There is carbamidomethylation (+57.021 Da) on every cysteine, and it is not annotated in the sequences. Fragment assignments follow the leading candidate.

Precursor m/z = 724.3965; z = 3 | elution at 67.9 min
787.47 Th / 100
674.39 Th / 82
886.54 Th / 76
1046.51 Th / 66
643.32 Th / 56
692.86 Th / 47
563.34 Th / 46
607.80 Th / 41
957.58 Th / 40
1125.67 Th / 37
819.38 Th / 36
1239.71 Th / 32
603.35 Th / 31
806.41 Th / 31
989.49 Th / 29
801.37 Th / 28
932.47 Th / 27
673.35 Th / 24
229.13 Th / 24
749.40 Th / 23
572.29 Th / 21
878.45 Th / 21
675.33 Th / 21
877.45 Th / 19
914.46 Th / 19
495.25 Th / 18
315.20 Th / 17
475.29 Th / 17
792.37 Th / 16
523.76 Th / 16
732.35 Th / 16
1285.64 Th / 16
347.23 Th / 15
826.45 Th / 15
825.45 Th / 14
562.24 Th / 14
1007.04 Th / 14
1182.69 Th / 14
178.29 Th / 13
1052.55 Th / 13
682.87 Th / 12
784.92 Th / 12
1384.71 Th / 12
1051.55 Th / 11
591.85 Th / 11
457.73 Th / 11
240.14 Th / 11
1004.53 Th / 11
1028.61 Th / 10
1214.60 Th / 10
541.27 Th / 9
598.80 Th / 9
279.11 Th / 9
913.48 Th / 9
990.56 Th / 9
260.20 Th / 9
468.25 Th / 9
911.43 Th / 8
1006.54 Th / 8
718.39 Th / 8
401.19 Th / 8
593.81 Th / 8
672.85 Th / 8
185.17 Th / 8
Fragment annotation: 240.14 = PAA internal, 260.20 = y2+, 347.23 = y3+, 401.19 = b8-H2O++, 457.73 = b9-H2O++, 475.29 = y4+, 495.25 = b10++, 523.76 = b11++, 562.24 = b5+, 563.34 = y11++, 572.29 = b12++, 591.85 = y12++, 598.80 = b13-H2O++, 603.35 = y5+, 607.80 = b13++, 643.32 = b14++, 674.39 = y6+, 675.33 = b6+, 692.86 = b15++, 718.39 = precursor-H2O+++, 732.35 = b7+, 749.40 = b16++, 784.92 = b17++, 787.47 = y7+, 801.37 = b8-H2O+, 819.38 = b8+, 886.54 = y8+, 914.46 = b9-H2O+, 932.47 = b9+, 957.58 = y9+, 989.49 = b10+, 1028.61 = y10+, 1046.51 = b11+, 1125.67 = y11+, 1182.69 = y12+, 1214.60 = b13+, 1239.71 = y13+, 1285.64 = b14+, 1384.71 = b15+
Peptide matches:
* HGGFYLGSIGGPAAVLAQQSIK (near certain)
PTMs: none | Molecular formula: C99H155N27O28 | Calculated mass: 2170.1535 Da | Explained intensity: 76% | Bonds covered: 16 of 21 | Source protein: Fumarate hydratase class I, anaerobic (fumB, P14407) | Protein positions: 477-498 | Taxon: Escherichia coli | Observed mass: 2170.168 Da | Order taken from the database: H1-Y5, I21-K22
Likely co-fragmented peptide: AGLNEINLPELQAGSSIM[Oxidation]PAK (3+), giving 315.20 = y3+, 806.41 = y8+, 825.45 = b8+, 877.45 = y9+, 1051.55 = b10+

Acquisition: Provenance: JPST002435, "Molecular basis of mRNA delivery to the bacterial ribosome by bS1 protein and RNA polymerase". Species: Escherichia coli. Sample conditions: fraction: peptide SEC fraction 8. The protein sample was treated with trypsin for digestion. The fragmentation method was HCD, and the measurements were made on Orbitrap Fusion Lumos.